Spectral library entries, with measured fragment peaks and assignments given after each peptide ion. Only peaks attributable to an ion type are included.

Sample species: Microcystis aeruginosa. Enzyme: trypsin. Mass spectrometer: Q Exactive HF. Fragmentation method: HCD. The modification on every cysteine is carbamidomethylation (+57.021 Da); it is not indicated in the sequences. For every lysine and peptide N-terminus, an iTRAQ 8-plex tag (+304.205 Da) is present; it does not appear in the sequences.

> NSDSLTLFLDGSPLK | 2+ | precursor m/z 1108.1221
451.3144  100 y(1);
621.3107  80 b(3);
661.4510  73 y(3);
419.2511  64 b(1);
805.5034  48 y(5);
821.4256  38 b(5);
904.4621  37 b(6)-H2O;
922.4722  36 b(6);
708.3411  35 b(4);
1035.5575  34 b(7);
1182.6256  30 b(8);
305.2084  23 intact tag;
1017.5450  22 b(7)-H2O;
1410.7368  21 b(10);
793.4316  18 a(5);
183.1491  17 internal PL-CO;
506.2844  15 b(2);
920.5300  15 y(6);
803.4234  14 b(5)-H2O;
690.3285  13 b(4)-H2O;
1295.7118  11 b(9);
1033.6172  11 y(7);
1180.6827  10 y(8);
211.1434  9 internal PL;
748.4853  9 y(4);
478.2856  8 a(2);
391.2539  7 a(1);
564.3990  7 y(2);
1007.5654  7 a(7);
1554.7968  7 b(12);
488.2709  7 b(2)-H2O;
894.4842  7 a(6)
Reliability: firm, 99%

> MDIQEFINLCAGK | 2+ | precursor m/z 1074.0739
551.2769  100 b(2);
436.2502  33 b(1);
921.4617  28 b(5);
1068.5298  22 b(6);
664.3621  22 b(3);
508.3365  21 y(2);
792.4202  21 b(4);
451.3149  20 y(1);
305.2092  18 intact tag;
579.3742  14 y(3);
739.4014  13 y(4);
966.5322  12 y(6);
1295.6597  9 b(8);
408.2554  9 a(1);
1181.6130  8 b(7);
852.4858  7 y(5);
893.4692  6 a(5);
228.1345  6 internal IN;
636.3718  5 a(3);
1226.6829  5 y(8);
1079.6166  5 y(7);
258.1078  4 internal QE;
1408.7307  4 b(9);
133.0426  3 imm C(cam);
232.0745  3 internal CA
Reliability: firm, 99%

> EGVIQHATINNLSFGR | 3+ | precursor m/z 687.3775
110.0718  100 imm H;
590.3420  39 b(3);
831.4841  34 b(5);
175.1192  26 y(1);
693.3687  23 y(6);
703.4247  23 b(4);
491.2722  20 b(2);
434.2505  15 b(1);
562.3513  15 a(3);
101.0715  14 imm Q;
1022.5443  12 b(7)-NH3;
1021.5364  10 y(9);
209.1039  9 internal HA;
484.7768  9 b(6) 2+;
561.8124  9 b(8)-H2O 2+;
102.0555  8 imm E;
1092.5713  7 y(10);
242.1500  7 internal IQ;
570.8155  6 b(8) 2+;
466.2391  5 y(4);
158.0928  5 y(1)-NH3;
1004.5205  3 y(9)-NH3;
181.1084  3 internal HA-CO
Reliability: firm, 99%

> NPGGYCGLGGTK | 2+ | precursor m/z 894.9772
419.2516  100 b(1);
451.3141  16 y(1);
391.2564  15 a(1);
666.4044  14 y(4);
305.2094  14 intact tag;
1370.7059  14 y(11);
836.5160  7 y(6);
609.3848  6 y(3);
552.3629  5 y(2);
630.3486  4 b(4);
516.3036  4 b(2);
996.5405  4 y(7);
793.4133  3 b(5);
886.4691  3 prec-NH3 2+;
212.1028  2 internal PGG;
1010.4701  2 b(7)
Reliability: firm, 99%

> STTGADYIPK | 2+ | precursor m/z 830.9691
548.3669  100 y(2);
837.4214  52 b(6);
1000.4825  27 b(7);
392.2399  18 b(1);
1113.5691  17 b(8);
451.3152  15 y(1);
305.2089  15 intact tag;
136.0753  12 imm Y;
972.4943  8 a(7);
722.3938  7 b(5);
651.3577  7 b(4);
493.2873  6 b(2);
475.2764  5 b(2)-H2O;
594.3287  5 b(3);
661.4540  4 y(3);
819.4132  4 b(6)-H2O;
694.3998  2 a(5);
1085.5717  2 a(8);
576.3243  2 b(3)-H2O;
530.3536  2 y(2)-H2O;
824.5080  2 y(4);
364.2453  2 a(1);
1095.5393  2 b(8)-H2O;
821.9654  2 prec-H2O 2+
Reliability: firm, 99%

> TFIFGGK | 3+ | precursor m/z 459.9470
553.3237  100 b(2);
565.3551  57 y(3);
451.3141  55 y(1);
406.2557  41 b(1);
666.4075  35 b(3);
535.3138  35 b(2)-H2O;
508.3351  33 y(2);
525.3273  29 a(2);
305.2080  23 intact tag;
638.4134  18 a(3);
712.4236  15 y(4);
254.6709  6 y(2) 2+;
226.1606  5 y(1) 2+
Reliability: firm, 98%